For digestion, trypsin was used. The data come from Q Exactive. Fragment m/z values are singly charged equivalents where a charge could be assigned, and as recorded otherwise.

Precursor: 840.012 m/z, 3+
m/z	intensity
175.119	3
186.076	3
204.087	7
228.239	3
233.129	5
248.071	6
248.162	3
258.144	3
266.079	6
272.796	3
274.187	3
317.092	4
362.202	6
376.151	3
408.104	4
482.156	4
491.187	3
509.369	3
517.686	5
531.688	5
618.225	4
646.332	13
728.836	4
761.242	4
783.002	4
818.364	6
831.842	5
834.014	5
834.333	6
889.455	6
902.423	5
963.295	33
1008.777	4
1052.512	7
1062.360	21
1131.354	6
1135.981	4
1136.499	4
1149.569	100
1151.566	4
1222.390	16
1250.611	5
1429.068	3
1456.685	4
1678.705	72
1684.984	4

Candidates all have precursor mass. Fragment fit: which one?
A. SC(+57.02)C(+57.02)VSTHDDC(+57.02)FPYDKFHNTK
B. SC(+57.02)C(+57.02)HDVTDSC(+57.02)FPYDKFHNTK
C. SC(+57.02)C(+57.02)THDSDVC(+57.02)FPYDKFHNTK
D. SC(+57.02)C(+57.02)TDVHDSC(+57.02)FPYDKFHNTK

Choose C, SC(+57.02)C(+57.02)THDSDVC(+57.02)FPYDKFHNTK.

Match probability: 99%
Assignments: 248.162 -> y2, 362.202 -> y3, 646.332 -> y5, 889.455 -> y7, 1052.512 -> y8, 1149.569 -> y9, 1456.685 -> y11, 728.836 -> y11^2+, 1135.981 -> y18^2+, 248.071 -> b2, 408.104 -> b3, 761.242 -> b6, 963.295 -> b8, 482.156 -> b8^2+, 1062.360 -> b9, 531.688 -> b9^2+, 1222.390 -> b10, 834.014 -> p-H2O^3+, 834.333 -> p-NH3^3+, 376.151 -> internal PYD